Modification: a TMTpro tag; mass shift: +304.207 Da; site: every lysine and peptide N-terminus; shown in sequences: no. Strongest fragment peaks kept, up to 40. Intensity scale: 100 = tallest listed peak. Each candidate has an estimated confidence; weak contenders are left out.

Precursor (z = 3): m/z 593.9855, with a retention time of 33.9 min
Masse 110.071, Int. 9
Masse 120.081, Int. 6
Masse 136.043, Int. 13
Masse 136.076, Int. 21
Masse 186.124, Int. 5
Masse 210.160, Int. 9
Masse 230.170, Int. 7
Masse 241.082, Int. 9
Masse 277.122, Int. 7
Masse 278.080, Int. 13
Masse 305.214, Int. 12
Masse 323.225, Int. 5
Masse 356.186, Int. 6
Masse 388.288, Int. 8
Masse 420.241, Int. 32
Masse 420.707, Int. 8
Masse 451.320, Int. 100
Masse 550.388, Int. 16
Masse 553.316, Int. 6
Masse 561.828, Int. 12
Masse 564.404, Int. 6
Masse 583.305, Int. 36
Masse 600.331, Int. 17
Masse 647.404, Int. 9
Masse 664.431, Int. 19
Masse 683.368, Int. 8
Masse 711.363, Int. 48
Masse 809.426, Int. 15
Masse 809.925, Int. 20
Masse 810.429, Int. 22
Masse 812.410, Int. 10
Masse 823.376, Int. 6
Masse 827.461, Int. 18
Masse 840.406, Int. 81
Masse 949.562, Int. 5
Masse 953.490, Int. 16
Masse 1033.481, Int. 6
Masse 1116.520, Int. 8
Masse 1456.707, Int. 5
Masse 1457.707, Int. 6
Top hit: DYQELM(+31.99)NVK
Confidence: 0.90
Mods: dioxidation on M6
Error: -1.3 ppm
Share of listed intensity explained: 72%
Bond coverage: 8 of 8
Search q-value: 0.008
Protein's organism: Homo sapiens
Neutral mass: 1778.935 Da
Order not fixed by the main ion series: none
Interpreted peaks: 451.320 -> y1, 550.388 -> y2, 664.431 -> y3, 827.461 -> y4, 420.241 -> b1, 583.305 -> b2, 711.363 -> b3, 840.406 -> b4, 953.490 -> b5, 1116.520 -> b6, 647.404 -> y3-NH3, 810.429 -> y4-NH3, 823.376 -> b4-NH3, 683.368 -> a3, 812.410 -> a4, 277.122 -> int(LM(+31.99)), 278.080 -> int(M(+31.99)N), 136.076 -> immonium Y, 305.214 -> tag ion

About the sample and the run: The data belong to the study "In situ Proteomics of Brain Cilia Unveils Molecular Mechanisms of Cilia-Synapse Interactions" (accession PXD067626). The sample derives from Mus musculus. Sample conditions: extract: streptavidin-enriched biotinylated proteins; fraction: fraction 4. The peptides come from proteins digested with trypsin. Fragmentation used: HCD.